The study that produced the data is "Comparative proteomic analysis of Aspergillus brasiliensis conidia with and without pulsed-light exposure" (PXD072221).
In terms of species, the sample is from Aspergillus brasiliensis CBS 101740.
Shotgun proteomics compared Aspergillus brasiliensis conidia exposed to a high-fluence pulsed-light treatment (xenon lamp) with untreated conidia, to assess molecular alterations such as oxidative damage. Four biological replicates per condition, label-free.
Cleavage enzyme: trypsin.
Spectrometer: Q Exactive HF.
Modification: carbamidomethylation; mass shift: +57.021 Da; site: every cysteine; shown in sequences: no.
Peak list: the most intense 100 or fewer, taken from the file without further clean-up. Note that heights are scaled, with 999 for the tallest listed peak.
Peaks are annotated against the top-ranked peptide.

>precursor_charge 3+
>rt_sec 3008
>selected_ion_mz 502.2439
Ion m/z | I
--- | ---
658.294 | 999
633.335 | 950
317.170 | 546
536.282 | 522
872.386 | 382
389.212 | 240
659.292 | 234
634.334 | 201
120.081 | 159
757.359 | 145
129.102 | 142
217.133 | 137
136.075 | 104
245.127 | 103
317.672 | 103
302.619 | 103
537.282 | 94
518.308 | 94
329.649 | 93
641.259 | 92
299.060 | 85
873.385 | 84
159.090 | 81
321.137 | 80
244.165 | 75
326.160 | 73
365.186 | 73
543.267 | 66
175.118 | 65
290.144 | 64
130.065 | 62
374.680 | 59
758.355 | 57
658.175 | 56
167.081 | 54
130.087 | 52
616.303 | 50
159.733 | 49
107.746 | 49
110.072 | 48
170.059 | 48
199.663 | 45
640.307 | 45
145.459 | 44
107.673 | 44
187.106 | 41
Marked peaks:
ion	m/z
F immonium	120.081
W immonium	159.090
PF-CO internal	217.133
PF internal	245.127
y_2	290.144
y_5^2	317.170
y_5^2 M+1	317.672
b_5-NH3^2	321.137
b_2-NH3	326.160
b_5^2	329.649
y_6^2	374.680
y_3	389.212
y_4	536.282
y_4 M+1	537.282
b_4	543.267
y_5-NH3	616.303
y_5	633.335
y_5 M+1	634.334
b_5-NH3	641.259
b_5	658.294
b_5 M+1	659.292
b_6	757.359
b_7	872.386
b_7 M+1	873.385
Best candidate: WREADVDPFVRD
Reliability: confident, 99%
Modifications: none; Formula: C67H97N19O21; Monoisotopic mass: 1503.7106 Da; Mass error: -0.5 ppm; Bond coverage: 7 of 11; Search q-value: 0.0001; From protein: DJ-1/PfpI domain-containing protein (ASPBRDRAFT_81985, A0A1L9UMH2); Protein positions: 214-225; Measured neutral mass: 1503.710 Da